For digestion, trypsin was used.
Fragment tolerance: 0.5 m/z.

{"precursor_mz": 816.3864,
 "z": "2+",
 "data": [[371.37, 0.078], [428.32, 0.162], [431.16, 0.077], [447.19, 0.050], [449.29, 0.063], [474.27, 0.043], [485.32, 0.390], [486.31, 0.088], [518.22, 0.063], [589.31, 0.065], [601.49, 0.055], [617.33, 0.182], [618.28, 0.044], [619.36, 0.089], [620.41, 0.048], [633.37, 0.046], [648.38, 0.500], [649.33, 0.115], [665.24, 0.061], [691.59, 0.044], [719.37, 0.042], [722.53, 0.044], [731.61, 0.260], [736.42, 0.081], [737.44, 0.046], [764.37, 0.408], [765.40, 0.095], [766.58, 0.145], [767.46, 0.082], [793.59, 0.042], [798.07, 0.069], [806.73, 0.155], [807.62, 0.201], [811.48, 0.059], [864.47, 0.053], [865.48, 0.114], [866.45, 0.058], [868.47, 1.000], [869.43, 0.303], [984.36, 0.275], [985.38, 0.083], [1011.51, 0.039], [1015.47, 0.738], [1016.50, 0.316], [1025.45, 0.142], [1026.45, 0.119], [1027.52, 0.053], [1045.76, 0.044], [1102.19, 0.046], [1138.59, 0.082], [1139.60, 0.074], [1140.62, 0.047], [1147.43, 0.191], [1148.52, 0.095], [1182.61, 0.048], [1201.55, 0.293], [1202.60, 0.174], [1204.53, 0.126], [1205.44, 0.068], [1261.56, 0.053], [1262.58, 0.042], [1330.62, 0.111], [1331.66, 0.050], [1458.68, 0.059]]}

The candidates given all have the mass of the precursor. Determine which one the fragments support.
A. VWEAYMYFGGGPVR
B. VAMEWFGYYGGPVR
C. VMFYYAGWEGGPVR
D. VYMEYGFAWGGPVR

B, that is, VAMEWFGYYGGPVR. The b and y ions that match come to 9 for A, 19 for B, 7 for C and 8 for D.

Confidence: 0.99
Marked peaks:
* 371.37 = y3
* 428.32 = y4
* 485.32 = y5
* 648.38 = y6
* 811.48 = y7
* 868.47 = y8
* 1015.47 = y9
* 1201.55 = y10
* 601.49 = y10++
* 1330.62 = y11
* 731.61 = y12++
* 431.16 = b4
* 617.33 = b5
* 764.37 = b6
* 984.36 = b8
* 1147.43 = b9
* 1204.53 = b10
* 1261.56 = b11
* 589.31 = a5
* 736.42 = a6
* 807.62 = precursor-H2O++
* 486.31 = y5 isotope
* 618.28 = b5 isotope
* 649.33 = y6 isotope
* 765.40 = b6 isotope
* 869.43 = y8 isotope
* 985.38 = b8 isotope
* 1016.50 = y9 isotope
* 1148.52 = b9 isotope
* 1202.60 = y10 isotope
* 1205.44 = b10 isotope
* 1262.58 = b11 isotope
* 1331.66 = y11 isotope